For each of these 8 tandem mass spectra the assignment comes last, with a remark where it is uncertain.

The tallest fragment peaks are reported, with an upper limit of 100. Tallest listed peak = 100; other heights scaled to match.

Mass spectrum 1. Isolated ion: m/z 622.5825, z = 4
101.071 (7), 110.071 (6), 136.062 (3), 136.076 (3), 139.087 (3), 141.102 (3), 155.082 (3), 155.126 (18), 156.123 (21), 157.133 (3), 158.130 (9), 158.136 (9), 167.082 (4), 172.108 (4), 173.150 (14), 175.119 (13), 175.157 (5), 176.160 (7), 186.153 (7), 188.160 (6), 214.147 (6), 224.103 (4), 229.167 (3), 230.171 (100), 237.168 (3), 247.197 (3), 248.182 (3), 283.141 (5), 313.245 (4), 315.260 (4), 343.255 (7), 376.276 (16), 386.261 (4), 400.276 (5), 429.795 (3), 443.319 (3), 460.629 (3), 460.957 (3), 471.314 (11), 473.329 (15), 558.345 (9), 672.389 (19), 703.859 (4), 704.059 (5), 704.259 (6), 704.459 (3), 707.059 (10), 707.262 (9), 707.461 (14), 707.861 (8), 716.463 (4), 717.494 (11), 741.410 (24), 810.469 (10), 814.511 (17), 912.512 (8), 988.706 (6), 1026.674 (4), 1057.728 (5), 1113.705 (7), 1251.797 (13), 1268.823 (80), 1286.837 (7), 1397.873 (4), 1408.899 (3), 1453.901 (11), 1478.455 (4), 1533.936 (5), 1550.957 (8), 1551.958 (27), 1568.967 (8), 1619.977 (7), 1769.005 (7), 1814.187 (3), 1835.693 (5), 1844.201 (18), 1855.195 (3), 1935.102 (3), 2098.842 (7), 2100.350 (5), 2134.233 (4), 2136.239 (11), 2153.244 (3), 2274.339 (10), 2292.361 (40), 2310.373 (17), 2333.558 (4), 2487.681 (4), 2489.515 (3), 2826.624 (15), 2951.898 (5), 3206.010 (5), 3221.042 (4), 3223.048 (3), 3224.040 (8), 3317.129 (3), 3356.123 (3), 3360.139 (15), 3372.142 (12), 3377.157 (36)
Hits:
- [TMT6plex]-LGASNS[Phospho]PGQPNS[Phospho]VK[TMT6plex]RK[TMT6plex] 0.99
Monoisotopic mass: 2486.3016 Da; Intensity explained: 33%; Protein: RNA-binding protein 25 (RBM25, P49756)
Labelled peaks: 101.071: Q immonium, 230.171: tag ion, 283.141: internal-PGQ, 315.260: a1, 343.255: b1, 376.276: y1, 400.276: b2, 443.319: a3, 471.314: b3, 558.345: b4, 672.389: b5, 741.410: b6-H3PO4, 988.706: y4, 1057.728: y5-H3PO4, 1268.823: y7-H3PO4, 1453.901: y9-H3PO4, 1550.957: y10-H3PO4

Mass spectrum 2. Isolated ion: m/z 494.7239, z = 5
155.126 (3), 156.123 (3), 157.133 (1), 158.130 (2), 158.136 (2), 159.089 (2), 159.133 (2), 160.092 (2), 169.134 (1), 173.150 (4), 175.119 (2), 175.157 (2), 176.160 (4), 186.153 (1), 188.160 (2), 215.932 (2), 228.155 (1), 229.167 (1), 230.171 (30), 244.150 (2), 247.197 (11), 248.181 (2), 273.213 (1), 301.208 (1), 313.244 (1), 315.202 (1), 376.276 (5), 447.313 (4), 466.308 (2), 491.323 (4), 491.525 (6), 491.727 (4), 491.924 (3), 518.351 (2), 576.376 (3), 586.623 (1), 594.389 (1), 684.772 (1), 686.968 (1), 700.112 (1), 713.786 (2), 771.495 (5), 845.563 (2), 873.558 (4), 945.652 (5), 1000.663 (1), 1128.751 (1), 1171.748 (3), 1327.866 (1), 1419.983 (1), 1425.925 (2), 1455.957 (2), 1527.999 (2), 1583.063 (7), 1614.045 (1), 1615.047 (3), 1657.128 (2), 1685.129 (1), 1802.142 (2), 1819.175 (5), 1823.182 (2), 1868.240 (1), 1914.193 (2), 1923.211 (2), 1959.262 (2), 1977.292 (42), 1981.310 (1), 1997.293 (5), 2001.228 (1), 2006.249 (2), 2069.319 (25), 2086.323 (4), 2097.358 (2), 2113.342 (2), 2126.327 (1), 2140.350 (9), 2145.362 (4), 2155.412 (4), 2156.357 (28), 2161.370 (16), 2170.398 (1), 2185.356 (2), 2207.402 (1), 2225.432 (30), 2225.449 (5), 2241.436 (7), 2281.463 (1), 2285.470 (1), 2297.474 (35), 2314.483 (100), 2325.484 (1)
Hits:
- [TMT6plex]-QK[TMT6plex]PK[TMT6plex]ENNLK[TMT6plex]PK[TMT6plex] 0.90
Monoisotopic mass: 2468.5817 Da; Intensity explained: 11%; Protein: Nucleolar protein 8 (NOL8, Q76FK4)
Labelled peaks: 230.171: tag ion, 376.276: y1, 491.323: p-NH3^5, 491.525: p-NH3^5 13C, 491.727: p-NH3^5 13C2, 491.924: p-NH3^5 13C3, 1171.748: y6, 1997.293: b9

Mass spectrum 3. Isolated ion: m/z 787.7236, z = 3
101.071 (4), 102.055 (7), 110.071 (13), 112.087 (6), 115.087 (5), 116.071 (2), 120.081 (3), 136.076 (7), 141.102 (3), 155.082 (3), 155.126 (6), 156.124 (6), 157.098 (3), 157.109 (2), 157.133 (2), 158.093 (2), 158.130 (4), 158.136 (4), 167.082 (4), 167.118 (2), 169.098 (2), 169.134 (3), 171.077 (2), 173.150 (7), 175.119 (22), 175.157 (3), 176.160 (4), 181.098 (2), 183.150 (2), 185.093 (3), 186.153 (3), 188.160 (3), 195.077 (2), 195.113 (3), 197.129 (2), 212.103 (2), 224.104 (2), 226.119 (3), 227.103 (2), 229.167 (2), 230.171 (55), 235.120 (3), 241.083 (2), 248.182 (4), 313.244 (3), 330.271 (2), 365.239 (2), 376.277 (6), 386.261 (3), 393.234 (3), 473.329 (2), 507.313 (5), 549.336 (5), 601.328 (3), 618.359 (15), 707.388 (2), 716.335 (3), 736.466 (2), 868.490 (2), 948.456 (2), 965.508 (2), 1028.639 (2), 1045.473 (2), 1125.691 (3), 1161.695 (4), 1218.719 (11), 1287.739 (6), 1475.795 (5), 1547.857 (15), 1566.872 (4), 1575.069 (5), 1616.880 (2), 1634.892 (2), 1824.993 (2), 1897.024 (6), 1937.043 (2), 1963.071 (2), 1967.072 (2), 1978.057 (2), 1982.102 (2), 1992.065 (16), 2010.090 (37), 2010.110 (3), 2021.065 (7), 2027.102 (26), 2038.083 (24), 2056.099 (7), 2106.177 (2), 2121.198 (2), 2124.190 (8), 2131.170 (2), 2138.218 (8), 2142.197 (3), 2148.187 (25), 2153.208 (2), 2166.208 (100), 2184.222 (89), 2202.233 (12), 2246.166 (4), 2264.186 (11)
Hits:
- [TMT6plex]-YRS[Phospho]PYS[Phospho]GPK[TMT6plex]FNSAIR 0.85
- other 0.15
Monoisotopic mass: 2360.1485 Da; Intensity explained: 22%; Protein: RNA-binding protein 39 (RBM39, Q14498)
Labelled peaks: 112.087: R-NH3 immonium, 120.081: F immonium, 136.076: Y immonium, 157.109: y1-H2O, 158.093: y1-NH3, 175.119: y1, 230.171: tag ion, 365.239: a1, 393.234: b1, 549.336: b2, 618.359: b3-H3PO4, 707.388: y6, 716.335: b3, 1045.473: b6-H3PO4, 1161.695: y8, 1218.719: y9, 1287.739: y10-H3PO4, 1547.857: y12-H3PO4

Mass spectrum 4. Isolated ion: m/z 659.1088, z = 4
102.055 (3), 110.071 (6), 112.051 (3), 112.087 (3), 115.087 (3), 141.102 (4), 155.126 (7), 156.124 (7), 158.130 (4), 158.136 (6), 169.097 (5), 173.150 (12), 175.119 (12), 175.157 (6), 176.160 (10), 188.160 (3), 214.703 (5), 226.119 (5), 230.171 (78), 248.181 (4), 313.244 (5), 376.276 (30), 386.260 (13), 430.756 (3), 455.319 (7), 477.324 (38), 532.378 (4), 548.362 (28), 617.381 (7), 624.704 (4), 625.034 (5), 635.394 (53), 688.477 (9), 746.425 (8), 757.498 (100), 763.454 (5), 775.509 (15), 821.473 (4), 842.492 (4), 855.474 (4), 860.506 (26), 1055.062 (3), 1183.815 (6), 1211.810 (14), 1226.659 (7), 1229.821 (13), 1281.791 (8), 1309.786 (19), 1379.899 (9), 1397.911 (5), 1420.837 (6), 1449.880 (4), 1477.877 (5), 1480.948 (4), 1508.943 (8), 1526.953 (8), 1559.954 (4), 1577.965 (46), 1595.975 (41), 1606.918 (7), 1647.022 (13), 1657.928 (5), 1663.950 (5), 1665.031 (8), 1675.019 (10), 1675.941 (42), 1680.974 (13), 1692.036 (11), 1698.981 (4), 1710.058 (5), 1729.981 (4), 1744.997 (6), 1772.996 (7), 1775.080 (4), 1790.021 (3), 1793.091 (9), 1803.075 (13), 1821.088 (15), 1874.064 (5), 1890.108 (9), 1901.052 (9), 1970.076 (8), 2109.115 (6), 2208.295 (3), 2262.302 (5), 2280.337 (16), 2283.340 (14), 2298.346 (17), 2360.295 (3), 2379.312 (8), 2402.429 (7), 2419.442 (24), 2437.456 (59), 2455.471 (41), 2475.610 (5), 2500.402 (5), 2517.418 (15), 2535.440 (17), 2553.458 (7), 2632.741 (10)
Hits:
- [TMT6plex]-TK[TMT6plex]S[Phospho]PK[TMT6plex]PAES[Phospho]PQSATK[TMT6plex] 0.98
Monoisotopic mass: 2632.4050 Da; Intensity explained: 44%; Protein: Zinc finger protein 318 (ZNF318, Q5VUA4)
Labelled peaks: 102.055: E immonium, 230.171: tag ion, 376.276: y1, 430.756: y6++, 477.324: y2, 548.362: y3, 617.381: y4-H2O, 635.394: y4, 688.477: b2, 746.425: y5-NH3, 757.498: b3-H3PO4, 763.454: y5, 842.492: y6-H2O, 855.474: b3, 860.506: y6, 1211.810: b5-H3PO4, 1226.659: y10-H3PO4, 1281.791: a5, 1309.786: b5, 1379.899: b7-H3PO4, 1449.880: a7, 1477.877: b7, 1508.943: b8-H3PO4, 1606.918: b8, 1675.941: b9-H3PO4, 1680.974: y12-H3PO4, 1772.996: b10-H3PO4, 1901.052: b11-H3PO4

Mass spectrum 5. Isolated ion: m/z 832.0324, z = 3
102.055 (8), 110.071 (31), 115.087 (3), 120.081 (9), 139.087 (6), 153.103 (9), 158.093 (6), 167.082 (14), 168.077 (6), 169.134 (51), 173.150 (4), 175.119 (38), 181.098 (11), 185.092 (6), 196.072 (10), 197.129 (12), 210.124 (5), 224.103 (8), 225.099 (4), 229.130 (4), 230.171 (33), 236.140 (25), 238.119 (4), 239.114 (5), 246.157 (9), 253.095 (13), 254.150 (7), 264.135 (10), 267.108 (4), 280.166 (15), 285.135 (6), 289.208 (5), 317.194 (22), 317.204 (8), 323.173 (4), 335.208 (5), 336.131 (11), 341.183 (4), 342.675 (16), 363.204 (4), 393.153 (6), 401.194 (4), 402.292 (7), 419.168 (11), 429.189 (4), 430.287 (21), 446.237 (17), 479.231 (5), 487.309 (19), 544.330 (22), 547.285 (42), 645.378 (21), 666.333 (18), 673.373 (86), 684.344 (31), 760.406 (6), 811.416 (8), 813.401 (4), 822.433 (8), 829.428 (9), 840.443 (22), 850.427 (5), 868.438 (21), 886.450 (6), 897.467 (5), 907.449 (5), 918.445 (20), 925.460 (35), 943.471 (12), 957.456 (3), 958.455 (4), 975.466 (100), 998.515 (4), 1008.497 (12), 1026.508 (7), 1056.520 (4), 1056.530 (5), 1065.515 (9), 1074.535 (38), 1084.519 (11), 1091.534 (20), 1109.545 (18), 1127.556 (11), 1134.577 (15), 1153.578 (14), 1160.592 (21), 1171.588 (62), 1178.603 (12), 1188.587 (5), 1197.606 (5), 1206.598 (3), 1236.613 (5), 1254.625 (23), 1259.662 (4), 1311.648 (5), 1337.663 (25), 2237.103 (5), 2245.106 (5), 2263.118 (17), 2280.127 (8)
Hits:
- [TMT6plex]-SLGGESS[Phospho]GGTT[Phospho]PVGSFHTEAAR 0.85
- [TMT6plex]-SLGGESSGGT[Phospho]T[Phospho]PVGSFHTEAAR 0.10
Monoisotopic mass: 2493.0777 Da; Intensity explained: 62%; Protein: Rho guanine nucleotide exchange factor 11 (ARHGEF11, O15085)
Labelled peaks for the leading candidate: 102.055: E immonium, 110.071: H immonium, 120.081: F immonium, 158.093: y1-NH3, 169.134: internal-PV-CO, 175.119: y1, 197.129: internal-PV, 229.130: y2-NH3, 230.171: tag ion, 239.114: internal-HT, 246.157: y2, 254.150: internal-PVG, 285.135: internal-FH, 289.208: a1, 317.194: y3, 317.204: b1, 341.183: internal-PVGS, 342.675: y6++, 402.292: a2, 429.189: internal-GSFH, 430.287: b2, 446.237: y4, 479.231: y9-H2O++, 487.309: b3, 544.330: b4, 547.285: y5, 645.378: a5, 666.333: y6-H2O, 673.373: b5, 684.344: y6, 760.406: b6, 813.401: y7-H2O, 829.428: b7-H3PO4, 886.450: b8-H3PO4, 918.445: y8, 943.471: b9-H3PO4, 957.456: y9-H2O, 958.455: y9-H2O 13C, 975.466: y9, 1056.520: y10-H2O, 1074.535: y10, 1153.578: y11-H2O, 1171.588: y11, 1254.625: y12-H3PO4

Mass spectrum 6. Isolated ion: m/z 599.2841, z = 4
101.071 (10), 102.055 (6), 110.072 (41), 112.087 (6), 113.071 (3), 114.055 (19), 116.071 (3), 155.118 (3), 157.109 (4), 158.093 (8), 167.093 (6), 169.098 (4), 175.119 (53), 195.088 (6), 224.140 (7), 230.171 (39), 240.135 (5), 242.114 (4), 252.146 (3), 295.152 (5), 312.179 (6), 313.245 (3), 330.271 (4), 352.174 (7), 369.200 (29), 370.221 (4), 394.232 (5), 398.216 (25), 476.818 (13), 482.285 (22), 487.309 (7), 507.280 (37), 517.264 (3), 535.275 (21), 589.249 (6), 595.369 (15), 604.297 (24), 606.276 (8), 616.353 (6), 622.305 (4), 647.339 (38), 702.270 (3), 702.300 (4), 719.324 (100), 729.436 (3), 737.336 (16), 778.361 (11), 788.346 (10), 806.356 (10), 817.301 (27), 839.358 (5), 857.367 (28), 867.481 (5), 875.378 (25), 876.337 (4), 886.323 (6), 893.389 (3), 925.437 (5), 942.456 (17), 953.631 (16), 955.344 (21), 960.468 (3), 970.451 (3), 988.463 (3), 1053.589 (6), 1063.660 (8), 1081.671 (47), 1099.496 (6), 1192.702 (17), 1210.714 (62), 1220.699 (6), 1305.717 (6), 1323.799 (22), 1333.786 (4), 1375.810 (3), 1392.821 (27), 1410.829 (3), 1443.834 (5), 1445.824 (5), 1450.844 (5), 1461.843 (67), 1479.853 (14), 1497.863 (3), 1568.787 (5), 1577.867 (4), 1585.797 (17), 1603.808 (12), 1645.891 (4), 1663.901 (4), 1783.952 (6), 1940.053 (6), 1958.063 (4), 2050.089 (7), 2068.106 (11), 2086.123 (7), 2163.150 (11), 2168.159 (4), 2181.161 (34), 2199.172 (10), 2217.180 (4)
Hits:
- [Acetyl]-AQRHS[Phospho]DSS[Phospho]LEEK[TMT6plex]LLGHR 0.60
- [Acetyl]-AQRHSDS[Phospho]S[Phospho]LEEK[TMT6plex]LLGHR 0.35
- [Acetyl]-AQRHS[Phospho]DS[Phospho]SLEEK[TMT6plex]LLGHR 0.05
Protein: Rho guanine nucleotide exchange factor 16 (ARHGEF16, Q5VV41)
Labelled peaks for the leading candidate: 101.071: Q immonium, 102.055: E immonium, 110.072: H immonium, 112.087: R-NH3 immonium, 114.055: b1, 157.109: y1-H2O, 158.093: y1-NH3, 167.093: internal-GH-CO, 175.119: y1, 195.088: internal-GH, 230.171: tag ion, 242.114: b2, 295.152: y2-NH3, 312.179: y2, 352.174: y3-NH3, 369.200: y3, 370.221: a3, 398.216: b3, 476.818: y6++, 482.285: y4, 487.309: internal-EK[TMT6plex], 507.280: a4, 517.264: b4-H2O, 535.275: b4, 595.369: y5, 604.297: b5-H3PO4, 616.353: internal-EEK[TMT6plex], 702.270: b5, 719.324: b6-H3PO4, 729.436: internal-LEEK[TMT6plex], 806.356: b7-H3PO4, 817.301: b6, 886.323: b7-H2O, 1063.660: y7-H2O, 1081.671: y7, 1192.702: y8-H2O, 1210.714: y8, 1323.799: y9, 1392.821: y10-H3PO4, 1479.853: y11-H3PO4

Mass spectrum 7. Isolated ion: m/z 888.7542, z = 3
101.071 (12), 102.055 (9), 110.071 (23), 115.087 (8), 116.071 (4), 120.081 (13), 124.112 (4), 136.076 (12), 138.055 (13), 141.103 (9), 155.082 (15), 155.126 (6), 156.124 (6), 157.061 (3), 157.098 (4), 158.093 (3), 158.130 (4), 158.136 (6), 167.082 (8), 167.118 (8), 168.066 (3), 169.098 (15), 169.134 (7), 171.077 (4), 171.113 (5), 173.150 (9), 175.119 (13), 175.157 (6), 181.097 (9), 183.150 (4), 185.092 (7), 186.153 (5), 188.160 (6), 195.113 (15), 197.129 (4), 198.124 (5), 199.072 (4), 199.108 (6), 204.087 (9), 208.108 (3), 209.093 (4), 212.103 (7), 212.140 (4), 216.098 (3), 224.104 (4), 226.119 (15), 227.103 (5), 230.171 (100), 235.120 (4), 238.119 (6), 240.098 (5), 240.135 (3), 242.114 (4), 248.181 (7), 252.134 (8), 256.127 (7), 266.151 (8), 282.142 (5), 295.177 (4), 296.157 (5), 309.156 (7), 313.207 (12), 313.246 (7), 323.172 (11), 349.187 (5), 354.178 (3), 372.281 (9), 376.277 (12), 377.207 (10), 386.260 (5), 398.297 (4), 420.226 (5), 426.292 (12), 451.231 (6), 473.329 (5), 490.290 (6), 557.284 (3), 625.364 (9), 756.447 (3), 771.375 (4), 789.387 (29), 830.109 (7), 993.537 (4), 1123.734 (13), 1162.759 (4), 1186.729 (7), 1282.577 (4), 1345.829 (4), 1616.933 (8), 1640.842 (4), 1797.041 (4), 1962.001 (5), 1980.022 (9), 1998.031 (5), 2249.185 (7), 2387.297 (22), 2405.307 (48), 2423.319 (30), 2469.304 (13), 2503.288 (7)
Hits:
- [TMT6plex]-M[Oxidation]IPLEK[TMT6plex]PGSGGS[Phospho]S[Phospho]PGATSGSGR 0.30
- [TMT6plex]-M[Oxidation]IPLEK[TMT6plex]PGS[Phospho]GGSS[Phospho]PGATSGSGR 0.25
- other 0.45
Labelled peaks for the leading candidate: 102.055: E immonium, 158.093: y1-NH3, 175.119: y1, 230.171: tag ion, 309.156: y7-H2O++, 377.207: b1, 426.292: b2-CH4SO, 490.290: b2, 771.375: y9-H2O, 789.387: y9, 1186.729: b6

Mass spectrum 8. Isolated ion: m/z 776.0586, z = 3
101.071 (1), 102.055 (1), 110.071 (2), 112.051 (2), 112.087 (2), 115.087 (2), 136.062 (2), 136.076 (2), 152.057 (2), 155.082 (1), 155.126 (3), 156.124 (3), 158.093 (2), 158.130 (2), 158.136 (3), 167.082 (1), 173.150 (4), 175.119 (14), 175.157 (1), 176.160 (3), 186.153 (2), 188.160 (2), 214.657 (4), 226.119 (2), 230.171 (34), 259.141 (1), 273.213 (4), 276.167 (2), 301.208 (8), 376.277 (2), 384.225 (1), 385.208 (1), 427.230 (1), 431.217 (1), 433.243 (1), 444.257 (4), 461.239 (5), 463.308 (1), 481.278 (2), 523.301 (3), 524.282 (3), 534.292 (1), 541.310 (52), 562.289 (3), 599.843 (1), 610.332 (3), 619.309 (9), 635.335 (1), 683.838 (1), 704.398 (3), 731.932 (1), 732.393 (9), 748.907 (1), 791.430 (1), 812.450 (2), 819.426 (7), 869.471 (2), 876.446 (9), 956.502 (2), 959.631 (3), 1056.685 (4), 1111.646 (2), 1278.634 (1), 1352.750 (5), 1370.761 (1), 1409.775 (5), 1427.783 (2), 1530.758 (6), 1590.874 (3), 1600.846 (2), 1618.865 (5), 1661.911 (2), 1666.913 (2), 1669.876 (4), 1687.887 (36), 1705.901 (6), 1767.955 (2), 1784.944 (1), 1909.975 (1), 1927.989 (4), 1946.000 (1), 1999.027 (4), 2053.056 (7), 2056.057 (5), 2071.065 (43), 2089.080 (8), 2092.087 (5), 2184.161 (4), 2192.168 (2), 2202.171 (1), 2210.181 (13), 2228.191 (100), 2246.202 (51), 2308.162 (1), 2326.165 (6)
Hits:
- [TMT6plex]-AC[Carbamidomethyl]TGLSGPGSGSK[TMT6plex]S[Phospho]PPATR 0.95
Monoisotopic mass: 2325.1554 Da; Intensity explained: 43%; Protein: Protein capicua homolog (CIC, Q96RK0)
Labelled peaks: 112.087: R-NH3 immonium, 158.093: y1-NH3, 175.119: y1, 230.171: tag ion, 259.141: y2-NH3, 273.213: a1, 276.167: y2, 301.208: b1, 427.230: y4-NH3, 433.243: a2, 444.257: y4, 461.239: b2, 523.301: y5-H2O, 524.282: y5-NH3, 534.292: a3, 541.310: y5, 562.289: b3, 599.843: y10-H3PO4++, 610.332: y6-H3PO4, 619.309: b4, 704.398: a5, 732.393: b5, 748.907: y14-H3PO4++, 791.430: a6, 819.426: b6, 876.446: b7, 1111.646: y9-H3PO4, 1278.634: y10-H2O, 1352.750: y12-H3PO4, 1409.775: y13-H3PO4, 1590.874: a13, 1600.846: b13-H2O, 1618.865: b13, 1666.913: y16-H3PO4, 1687.887: b14-H3PO4, 1767.955: y17-H3PO4, 1784.944: b15-H3PO4, 1927.989: y18-H3PO4, 2326.165: p

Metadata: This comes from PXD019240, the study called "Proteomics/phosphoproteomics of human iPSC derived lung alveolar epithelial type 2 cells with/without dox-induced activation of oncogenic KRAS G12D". This one is from Homo sapiens. The digestion used trypsin. Source instrument: Q Exactive HF-X. These are deconvoluted peaks, so an ion of higher charge, the precursor included, can appear at its 1+ m/z.